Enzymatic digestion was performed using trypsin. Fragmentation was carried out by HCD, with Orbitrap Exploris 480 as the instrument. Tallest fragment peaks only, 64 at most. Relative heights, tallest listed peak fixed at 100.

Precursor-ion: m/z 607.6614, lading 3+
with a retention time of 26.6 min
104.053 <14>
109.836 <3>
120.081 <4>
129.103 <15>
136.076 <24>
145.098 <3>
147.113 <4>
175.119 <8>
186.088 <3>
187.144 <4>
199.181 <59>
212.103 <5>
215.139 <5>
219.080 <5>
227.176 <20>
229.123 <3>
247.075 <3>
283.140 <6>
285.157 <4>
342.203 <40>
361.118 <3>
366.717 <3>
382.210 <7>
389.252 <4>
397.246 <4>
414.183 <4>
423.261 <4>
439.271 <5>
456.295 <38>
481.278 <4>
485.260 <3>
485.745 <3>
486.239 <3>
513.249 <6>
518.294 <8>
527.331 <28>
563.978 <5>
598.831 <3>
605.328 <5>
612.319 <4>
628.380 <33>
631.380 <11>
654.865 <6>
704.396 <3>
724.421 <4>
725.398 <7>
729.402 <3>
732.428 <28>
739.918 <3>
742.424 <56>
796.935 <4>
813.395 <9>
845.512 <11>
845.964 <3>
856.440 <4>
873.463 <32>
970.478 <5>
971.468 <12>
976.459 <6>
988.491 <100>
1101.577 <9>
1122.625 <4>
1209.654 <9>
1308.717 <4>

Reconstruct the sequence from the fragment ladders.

The precursor at m/z 607.6614, charge 3+, has a neutral mass of 1819.962 Da.

y ladder, starting at 19.018 for water plus a proton, read from the C-terminus:
y1 147.113: +128.095 = K
y3 389.252: +242.139 = a mass that would fit E + L/I, or K + N
y4 518.294: +129.042 = E
y5 631.380: +113.086 = L/I
y6 732.428: +101.048 = T
y7 845.512: +113.084 = L/I
y 1122.625: +277.113 = a mass that would fit N + Y
y 1209.654: +87.029 = S
y 1308.717: +99.063 = V
Last y ion to MH+: 512.25 = a gap of unknown composition

Reading from the N-terminal end, the b series starts at a proton (1.007):
b 414.183: +413.176 = a gap of unknown composition
b 513.249: +99.066 = V
b 612.319: +99.070 = V
b 813.395: +201.076 = a mass that would fit N + S
b 976.459: +163.064 = Y

Across the two ladders, b 813.395 to the complement of y 1122.625: 114.04 = possibly N, or G + G

From these steps alone: [413.176 Da]VVS[114.04 Da]YLTLE[242.139 Da]K. Mass does not tell L from I, so L stands for either.

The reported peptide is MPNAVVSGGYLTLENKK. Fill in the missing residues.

413.176 = MPNA (calculated 413.173)
114.04 = GG (calculated 114.043)
242.139 = NK (calculated 242.138)
The peptide's calculated mass is 1819.950 Da.

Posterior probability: 0.99
Peaks accounted for:
y6 732.428
imm. Y 136.076
y1-H2O 129.103
imm. M 104.053
y7 845.512
y5 631.380
b9 813.395
y11 1209.654
y4 518.294
internal-PNAV 382.210
internal-PNA 283.140
y12++ 654.865
b5 513.249
b10 976.459
y11++ 605.328
y16+++ 563.978
b4 414.183
internal-NAV 285.157
y3 389.252
y1 147.113
b6 612.319
y12 1308.717
y7++ 423.261
internal-PNAVV 481.278
y10 1122.625
y15++ 796.935
y13++ 704.396
y6++ 366.717
y14++ 739.918
Apparently also in the isolation window: LLDMNTAPAIR/2 at m/z 607.84, with y1 175.119, b2 227.176, b3 342.203, y4 456.295, y5 527.331, y6 628.380, y7 742.424, y8 873.463, y9 988.491, y10 1101.577